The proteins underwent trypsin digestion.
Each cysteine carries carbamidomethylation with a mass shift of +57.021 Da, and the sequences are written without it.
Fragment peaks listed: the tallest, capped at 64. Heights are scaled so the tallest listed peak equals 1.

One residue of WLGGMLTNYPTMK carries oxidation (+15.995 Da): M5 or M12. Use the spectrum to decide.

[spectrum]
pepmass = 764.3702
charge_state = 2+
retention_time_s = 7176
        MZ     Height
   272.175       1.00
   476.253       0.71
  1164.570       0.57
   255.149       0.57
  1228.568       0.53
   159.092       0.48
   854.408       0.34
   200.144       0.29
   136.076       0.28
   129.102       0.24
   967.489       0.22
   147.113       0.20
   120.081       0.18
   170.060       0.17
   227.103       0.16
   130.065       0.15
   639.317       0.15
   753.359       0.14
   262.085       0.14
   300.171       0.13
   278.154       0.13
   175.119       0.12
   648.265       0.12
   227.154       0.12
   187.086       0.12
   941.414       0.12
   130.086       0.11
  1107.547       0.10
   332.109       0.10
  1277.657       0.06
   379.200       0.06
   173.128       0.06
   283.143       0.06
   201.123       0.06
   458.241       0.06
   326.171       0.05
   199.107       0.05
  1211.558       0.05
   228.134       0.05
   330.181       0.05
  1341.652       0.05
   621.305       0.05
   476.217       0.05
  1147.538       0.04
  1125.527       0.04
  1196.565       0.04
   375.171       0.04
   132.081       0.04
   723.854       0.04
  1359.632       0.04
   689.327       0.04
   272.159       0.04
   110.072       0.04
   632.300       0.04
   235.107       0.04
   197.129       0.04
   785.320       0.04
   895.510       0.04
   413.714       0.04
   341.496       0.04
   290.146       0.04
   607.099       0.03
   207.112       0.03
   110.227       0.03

The location is M5: WLGGM[Oxidation]LTNYPTMK. Judged by y4 at 476.253, y7 at 854.408 and y8 at 967.489, the fit is to M5 and not to M12.

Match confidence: very strong
Interpreted peaks:
mz,ion
147.113,y1 +K
278.154,y2 +M
379.200,y3 +T
476.253,y4 +P
639.317,y5 +Y
753.359,y6 +N
854.408,y7 +T
967.489,y8 +L
1228.568,y11 +GGM[Oxidation]
1341.652,y12 +L
300.171,b2 +WL
129.102,y1-18
130.086,y1-17
458.241,y4-18
621.305,y5-18
1107.547,y10-64
1164.570,y11-64
1277.657,y12-64
272.175,a2
199.107,internal PT
228.134,internal LGG
262.085,internal GGM[Oxidation]
375.171,internal LGGM[Oxidation]
476.217,internal M[Oxidation]LTN
136.076,Imm-Y
159.092,Imm-W